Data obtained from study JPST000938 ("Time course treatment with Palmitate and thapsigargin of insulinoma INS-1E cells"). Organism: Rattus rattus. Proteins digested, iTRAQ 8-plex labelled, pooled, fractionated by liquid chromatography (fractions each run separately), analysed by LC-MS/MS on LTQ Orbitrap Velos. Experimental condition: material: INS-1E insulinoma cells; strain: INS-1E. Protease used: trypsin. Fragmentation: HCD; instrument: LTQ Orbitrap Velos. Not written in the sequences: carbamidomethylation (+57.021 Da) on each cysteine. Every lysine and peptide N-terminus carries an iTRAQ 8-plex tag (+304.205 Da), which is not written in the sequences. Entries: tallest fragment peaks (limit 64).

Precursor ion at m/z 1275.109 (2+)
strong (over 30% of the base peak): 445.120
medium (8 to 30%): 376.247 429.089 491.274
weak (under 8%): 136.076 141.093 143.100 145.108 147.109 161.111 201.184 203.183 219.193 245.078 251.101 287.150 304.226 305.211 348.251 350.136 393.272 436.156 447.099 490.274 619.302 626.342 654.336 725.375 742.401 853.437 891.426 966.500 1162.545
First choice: ADYAQLLEDM(+15.99)QNAFRSLED, very likely, 90%
Monoisotopic mass: 2548.2058 Da
Explained intensity: 29%
Cleavages seen: 6 of 18
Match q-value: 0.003
From protein: V-type proton ATPase catalytic subunit A (Atp6v1a, A0A1W2Q641)
Measured neutral mass: 2548.203 Da
Peak assignments: imm(Y) at 136.076; y2-H2O+ at 245.078; tag ion at 305.211; a1+ at 348.251; int. DYA at 350.136; b1+ at 376.247; b2+ at 491.274; y5+ at 619.302; a3+ at 626.342; b3+ at 654.336; b4+ at 725.375; b5+ at 853.437; y10-CH4SO+ at 1162.545